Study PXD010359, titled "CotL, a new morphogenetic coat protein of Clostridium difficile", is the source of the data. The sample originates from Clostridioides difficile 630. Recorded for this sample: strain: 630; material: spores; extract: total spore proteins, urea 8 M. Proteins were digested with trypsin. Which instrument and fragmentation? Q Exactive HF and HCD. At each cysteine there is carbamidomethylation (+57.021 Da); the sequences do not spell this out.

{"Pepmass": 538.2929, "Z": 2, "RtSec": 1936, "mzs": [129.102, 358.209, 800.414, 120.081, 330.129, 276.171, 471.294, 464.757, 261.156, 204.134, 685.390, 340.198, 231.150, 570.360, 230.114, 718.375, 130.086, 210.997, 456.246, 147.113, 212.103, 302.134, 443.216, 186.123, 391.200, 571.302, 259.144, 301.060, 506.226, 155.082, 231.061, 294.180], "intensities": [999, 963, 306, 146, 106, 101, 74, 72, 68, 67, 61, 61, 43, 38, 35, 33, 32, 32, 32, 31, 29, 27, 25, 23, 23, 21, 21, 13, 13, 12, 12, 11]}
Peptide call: FKDDVIPGGK
Probability: 99%
Lower-ranked matches: none
Modified residues: none
Precursor mass error: +0.3 ppm
Matched intensity: 95%
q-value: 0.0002
Measured neutral mass: 1074.571 Da
What each peak is: 147.113 (y1+) | 204.134 (y2+) | 261.156 (y3+) | 358.209 (y4+) | 471.294 (y5+) | 570.360 (y6+) | 685.390 (y7+) | 800.414 (y8+) | 464.757 (y9++) | 276.171 (b2+) | 391.200 (b3+) | 506.226 (b4+) | 718.375 (b6+) | 129.102 (y1-H2O+) | 130.086 (y1-NH3+) | 186.123 (y2-H2O+) | 340.198 (y4-H2O+) | 456.246 (y9-NH3++) | 259.144 (b2-NH3+) | 155.082 (internal PG) | 212.103 (internal PGG) | 231.061 (internal DD) | 330.129 (internal DDV) | 443.216 (internal DDVI) | 120.081 (Imm-F)